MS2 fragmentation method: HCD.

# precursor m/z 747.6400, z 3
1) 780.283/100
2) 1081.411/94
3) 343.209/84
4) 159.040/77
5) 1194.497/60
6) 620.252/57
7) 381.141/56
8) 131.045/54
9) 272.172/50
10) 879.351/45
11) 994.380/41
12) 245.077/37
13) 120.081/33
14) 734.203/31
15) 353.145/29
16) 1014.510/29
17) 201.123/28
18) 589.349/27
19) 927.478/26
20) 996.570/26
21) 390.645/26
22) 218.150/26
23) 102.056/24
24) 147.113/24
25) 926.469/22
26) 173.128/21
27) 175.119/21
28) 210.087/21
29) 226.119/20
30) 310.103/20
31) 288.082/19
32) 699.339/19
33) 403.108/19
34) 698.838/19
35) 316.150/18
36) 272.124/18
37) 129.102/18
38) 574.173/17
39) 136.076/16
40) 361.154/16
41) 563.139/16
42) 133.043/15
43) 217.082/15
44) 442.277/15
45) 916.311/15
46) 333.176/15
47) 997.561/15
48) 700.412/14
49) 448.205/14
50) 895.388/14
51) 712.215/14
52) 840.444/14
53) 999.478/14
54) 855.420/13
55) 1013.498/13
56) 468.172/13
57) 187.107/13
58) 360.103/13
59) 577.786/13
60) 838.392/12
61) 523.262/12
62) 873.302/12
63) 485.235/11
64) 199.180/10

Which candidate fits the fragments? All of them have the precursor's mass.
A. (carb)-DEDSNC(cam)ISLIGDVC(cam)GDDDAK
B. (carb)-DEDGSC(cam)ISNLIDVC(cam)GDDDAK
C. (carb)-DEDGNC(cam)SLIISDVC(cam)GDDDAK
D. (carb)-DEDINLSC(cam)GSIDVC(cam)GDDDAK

C; (carb)-DEDGNC(cam)SLIISDVC(cam)GDDDAK. The matched b and y ions number 12 for A, 12 for B, 16 for C and 13 for D.

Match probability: 99%
Labelled peaks: 102.056 = imm(E), 129.102 = y(1)-H2O, 131.045 = a(1), 133.043 = imm(C(cam)), 147.113 = y(1), 159.040 = b(1), 201.123 = y(2)-NH3, 217.082 = int ED-CO, 218.150 = y(2), 245.077 = int ED, 288.082 = b(2), 316.150 = y(3)-NH3, 333.176 = y(3), 361.154 = int C(cam)SL, 390.645 = y(7) 2+, 403.108 = b(3), 448.205 = y(4), 574.173 = b(5), 620.252 = y(6), 734.203 = b(6), 780.283 = y(7), 879.351 = y(8), 916.311 = b(8)-H2O, 994.380 = y(9), 1081.411 = y(10), 1194.497 = y(11)